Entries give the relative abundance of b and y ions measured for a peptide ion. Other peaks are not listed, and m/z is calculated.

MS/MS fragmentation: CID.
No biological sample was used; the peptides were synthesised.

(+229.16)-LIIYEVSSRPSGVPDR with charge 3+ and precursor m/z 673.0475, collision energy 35
{1387.81, 3}[b(10)]  {1290.76, 1}[b(9)]  {1047.63, 3}[b(7)]  {960.60, 8}[b(6)]
{922.01, 100}[b(15)++]  {883.47, 2}[y(8)]  {864.50, 2}[b(14)++]  {861.53, 31}[b(5)]
{837.94, 27}[y(15)++]  {815.97, 42}[b(13)++]  {781.40, 15}[y(14)++]  {766.44, 10}[b(12)++]
{737.93, 2}[b(11)++]  {732.49, 10}[b(4)]  {727.37, 28}[y(7)]  {724.86, 8}[y(13)++]
{694.41, 1}[b(10)++]  {645.88, 21}[b(9)++]  {643.33, 6}[y(12)++]  {630.32, 5}[y(6)]
{578.81, 47}[y(11)++]  {569.42, 17}[b(3)]  {543.29, 3}[y(5)]  {529.27, 2}[y(10)++]
{485.76, 2}[y(9)++]  {456.34, 12}[b(2)]  {442.24, 1}[y(8)++]  {387.20, 5}[y(3)]
{364.19, 2}[y(7)++]  {343.25, 12}[b(1)]  {315.66, 5}[y(6)++]

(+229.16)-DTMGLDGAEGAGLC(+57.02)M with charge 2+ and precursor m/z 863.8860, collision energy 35
{1417.68, 88}[b(13)]  {1382.57, 6}[y(14)]  {1304.60, 18}[b(12)]  {1281.53, 2}[y(13)]
{1247.58, 100}[b(11)]  {1176.54, 12}[b(10)]  {1150.49, 16}[y(12)]  {1119.52, 71}[b(9)]
{1093.47, 4}[y(11)]  {990.48, 51}[b(8)]  {980.38, 22}[y(10)]  {919.44, 6}[b(7)]
{808.33, 24}[y(8)]  {747.39, 31}[b(5)]  {737.30, 35}[y(7)]  {634.31, 6}[b(4)]
{608.25, 47}[y(6)]  {577.29, 18}[b(3)]  {551.23, 10}[y(5)]  {480.19, 27}[y(4)]
{446.24, 6}[b(2)]  {423.17, 4}[y(3)]  {345.20, 12}[b(1)]  {310.09, 37}[y(2)]

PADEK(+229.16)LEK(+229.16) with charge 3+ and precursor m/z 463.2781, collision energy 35
{645.89, 41}[y(7)++]  {618.40, 24}[y(3)]  {610.37, 100}[y(6)++]  {552.86, 17}[y(5)++]
{506.78, 21}[b(7)++]  {505.32, 37}[y(2)]  {488.33, 30}[y(4)++]  {442.26, 43}[b(6)++]
{413.17, 8}[b(4)]  {385.72, 57}[b(5)++]  {376.28, 37}[y(1)]  {284.12, 11}[b(3)]
{253.16, 7}[y(2)++]  {169.10, 6}[b(2)]

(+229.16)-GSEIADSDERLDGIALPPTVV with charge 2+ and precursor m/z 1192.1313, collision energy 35
{1881.00, 4}[y(18)]  {1871.95, 100}[b(16)]  {1767.91, 6}[y(17)]  {1758.87, 15}[b(15)]
{1696.88, 9}[y(16)]  {1687.83, 10}[b(14)]  {1581.85, 40}[y(15)]  {1574.75, 5}[b(13)]
{1517.73, 57}[b(12)]  {1494.82, 2}[y(14)]  {1402.70, 5}[b(11)]  {1379.79, 44}[y(13)]
{1289.62, 8}[b(10)]  {1250.75, 13}[y(12)]  {1133.52, 57}[b(9)]  {1094.65, 14}[y(11)]
{1084.06, 28}[b(19)++]  {1049.04, 16}[y(20)++]  {1033.53, 14}[b(18)++]  {1005.52, 23}[y(19)++]
{1004.47, 84}[b(8)]  {985.01, 22}[b(17)++]  {981.56, 11}[y(10)]  {941.00, 7}[y(18)++]
{936.48, 99}[b(16)++]  {889.45, 14}[b(7)]  {884.46, 6}[y(17)++]  {879.94, 43}[b(15)++]
{866.53, 11}[y(9)]  {848.94, 7}[y(16)++]  {844.42, 15}[b(14)++]  {809.51, 3}[y(8)]
{802.41, 64}[b(6)]  {791.43, 5}[y(15)++]  {787.88, 9}[b(13)++]  {759.37, 33}[b(12)++]
{747.91, 3}[y(14)++]  {701.85, 6}[b(11)++]  {696.43, 3}[y(7)]  {690.40, 2}[y(13)++]
{687.39, 11}[b(5)]  {645.31, 4}[b(10)++]  {625.88, 5}[y(12)++]  {625.39, 8}[y(6)]
{616.35, 12}[b(4)]  {512.31, 94}[y(5)]  {503.27, 17}[b(3)]  {415.26, 6}[y(4)]
{374.22, 2}[b(2)]

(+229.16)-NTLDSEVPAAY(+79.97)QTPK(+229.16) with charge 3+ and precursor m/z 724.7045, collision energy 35
{1470.67, 3}[b(11)]  {1227.64, 6}[b(10)]  {1184.59, 3}[y(8)]  {1156.60, 9}[b(9)]
{1087.54, 2}[y(7)]  {1016.50, 5}[y(6)]  {988.51, 93}[b(7)]  {945.46, 10}[y(5)]
{914.95, 6}[y(14)++]  {889.45, 11}[b(6)]  {864.43, 2}[y(13)++]  {807.88, 2}[y(12)++]
{760.40, 3}[b(5)]  {750.37, 2}[y(11)++]  {706.85, 40}[y(10)++]  {702.43, 62}[y(4)]
{673.37, 10}[b(4)]  {642.33, 28}[y(9)++]  {592.80, 100}[y(8)++]  {574.38, 17}[y(3)]
{558.34, 3}[b(3)]  {544.27, 7}[y(7)++]  {508.75, 9}[y(6)++]  {473.33, 76}[y(2)]
{445.26, 3}[b(2)]  {376.28, 22}[y(1)]  {351.72, 1}[y(4)++]  {344.21, 1}[b(1)]
{287.69, 1}[y(3)++]

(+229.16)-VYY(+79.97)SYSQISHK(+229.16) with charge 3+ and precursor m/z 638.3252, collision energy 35
{1313.60, 10}[b(8)]  {1200.52, 12}[b(7)]  {1091.60, 1}[y(7)]  {1072.46, 7}[b(6)]
{985.43, 35}[b(5)]  {928.54, 5}[y(6)]  {841.51, 2}[y(5)]  {822.36, 20}[b(4)]
{792.87, 9}[y(10)++]  {769.35, 12}[b(10)++]  {735.33, 8}[b(3)]  {713.45, 24}[y(4)]
{711.34, 7}[y(9)++]  {600.37, 100}[y(3)]  {589.82, 12}[y(8)++]  {546.31, 5}[y(7)++]
{513.33, 51}[y(2)]  {492.30, 12}[b(2)]  {464.77, 20}[y(6)++]  {421.26, 7}[y(5)++]
{376.28, 73}[y(1)]  {357.23, 14}[y(4)++]  {329.24, 8}[b(1)]  {300.69, 19}[y(3)++]
{257.17, 16}[y(2)++]  {188.64, 1}[y(1)++]

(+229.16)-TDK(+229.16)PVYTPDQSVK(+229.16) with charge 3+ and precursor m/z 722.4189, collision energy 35
{1475.81, 1}[b(9)]  {1362.75, 4}[y(10)]  {1265.69, 2}[y(9)]  {1263.73, 6}[b(7)]
{1166.63, 7}[y(8)]  {1162.69, 5}[b(6)]  {1003.56, 23}[y(7)]  {999.62, 5}[b(5)]
{918.02, 6}[y(12)++]  {902.51, 64}[y(6)]  {895.49, 3}[b(12)++]  {860.51, 53}[y(11)++]
{845.96, 9}[b(11)++]  {805.46, 7}[y(5)]  {803.50, 8}[b(3)]  {802.44, 14}[b(10)++]
{738.41, 57}[b(9)++]  {690.43, 100}[y(4)]  {681.88, 21}[y(10)++]  {680.90, 8}[b(8)++]
{633.35, 8}[y(9)++]  {632.37, 71}[b(7)++]  {583.82, 17}[y(8)++]  {581.85, 57}[b(6)++]
{562.38, 21}[y(3)]  {502.28, 3}[y(7)++]  {500.32, 22}[b(5)++]  {475.34, 9}[y(2)]
{451.76, 9}[y(6)++]  {450.78, 4}[b(4)++]  {446.24, 36}[b(2)]  {403.23, 3}[y(5)++]
{402.26, 11}[b(3)++]  {376.28, 18}[y(1)]  {345.72, 2}[y(4)++]  {331.22, 3}[b(1)]

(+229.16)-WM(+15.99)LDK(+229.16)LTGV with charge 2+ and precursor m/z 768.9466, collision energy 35
{1362.79, 2}[b(7)]  {1121.64, 8}[y(8)]  {974.61, 10}[y(7)]  {861.52, 10}[y(6)]
{791.40, 49}[b(4)]  {746.50, 100}[y(5)]  {710.41, 26}[b(8)++]  {681.90, 43}[b(7)++]
{676.37, 4}[b(3)]  {631.37, 40}[b(6)++]  {574.83, 16}[b(5)++]  {563.28, 6}[b(2)]
{416.25, 15}[b(1)]  {389.24, 3}[y(4)]

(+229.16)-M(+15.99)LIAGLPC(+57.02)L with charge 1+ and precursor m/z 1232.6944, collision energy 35
{1101.60, 23}[b(8)]  {844.52, 100}[b(6)]  {731.43, 24}[b(5)]  {674.41, 13}[b(4)]
{603.37, 12}[b(3)]  {490.29, 5}[b(2)]  {389.19, 1}[y(3)]  {377.21, 2}[b(1)]

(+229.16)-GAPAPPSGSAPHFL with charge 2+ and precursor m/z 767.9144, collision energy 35
{1256.66, 1}[b(12)]  {1177.60, 12}[y(12)]  {1119.60, 2}[b(11)]  {1022.55, 86}[b(10)]
{1009.51, 19}[y(10)]  {951.51, 13}[b(9)]  {912.46, 3}[y(9)]  {864.48, 5}[b(8)]
{815.40, 2}[y(8)]  {807.46, 5}[b(7)]  {728.37, 5}[y(7)]  {720.42, 7}[b(6)]
{702.37, 95}[b(13)++]  {671.35, 4}[y(6)]  {628.83, 100}[b(12)++]  {624.82, 2}[y(13)++]
{623.37, 4}[b(5)]  {589.30, 2}[y(12)++]  {584.32, 3}[y(5)]  {540.78, 1}[y(11)++]
{526.32, 42}[b(4)]  {513.28, 31}[y(4)]  {505.26, 1}[y(10)++]  {455.28, 2}[b(3)]
{416.23, 7}[y(3)]  {408.21, 2}[y(8)++]  {358.23, 15}[b(2)]  {287.19, 4}[b(1)]

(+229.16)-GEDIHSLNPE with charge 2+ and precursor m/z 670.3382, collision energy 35
{1095.56, 46}[b(8)]  {981.52, 20}[b(7)]  {868.44, 7}[b(6)]  {809.42, 11}[y(7)]
{781.40, 12}[b(5)]  {696.33, 4}[y(6)]  {644.35, 13}[b(4)]  {596.81, 31}[b(9)++]
{559.27, 4}[y(5)]  {548.29, 100}[b(8)++]  {531.26, 30}[b(3)]  {527.25, 2}[y(9)++]
{491.26, 10}[b(7)++]  {434.72, 15}[b(6)++]  {416.23, 1}[b(2)]  {391.21, 7}[b(5)++]
{359.16, 11}[y(3)]  {287.19, 1}[b(1)]  {245.11, 28}[y(2)]

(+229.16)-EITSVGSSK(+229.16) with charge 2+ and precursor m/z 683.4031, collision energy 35
{1007.59, 54}[y(8)]  {990.53, 25}[b(8)]  {903.50, 12}[b(7)]  {894.51, 82}[y(7)]
{816.47, 19}[b(6)]  {793.46, 41}[y(6)]  {759.45, 44}[b(5)]  {706.43, 31}[y(5)]
{660.38, 65}[b(4)]  {607.36, 100}[y(4)]  {573.34, 34}[b(3)]  {550.34, 19}[y(3)]
{504.30, 4}[y(8)++]  {472.30, 57}[b(2)]  {463.31, 11}[y(2)]  {447.76, 10}[y(7)++]
{376.28, 55}[y(1)]  {359.21, 49}[b(1)]  {304.18, 2}[y(4)++]

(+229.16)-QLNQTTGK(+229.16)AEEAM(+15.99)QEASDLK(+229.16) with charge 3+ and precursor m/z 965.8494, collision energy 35
{1329.79, 20}[b(8)]  {1260.64, 20}[b(19)++]  {1237.63, 30}[y(9)]  {1213.12, 10}[y(18)++]
{1204.09, 80}[b(18)++]  {1103.06, 20}[b(16)++]  {1067.55, 30}[b(15)++]  {1019.56, 10}[y(7)]
{1003.02, 10}[b(14)++]  {939.00, 100}[b(13)++]  {915.51, 40}[b(6)]  {891.50, 20}[y(6)]
{865.48, 50}[b(12)++]  {829.96, 50}[b(11)++]  {765.44, 50}[b(10)++]  {762.46, 30}[y(5)]
{713.41, 10}[b(4)]  {700.92, 20}[b(9)++]  {691.42, 20}[y(4)]  {665.40, 20}[b(8)++]
{604.39, 10}[y(3)]  {585.36, 10}[b(3)]  {489.36, 80}[y(2)]  {376.28, 20}[y(1)]
{358.23, 10}[b(1)]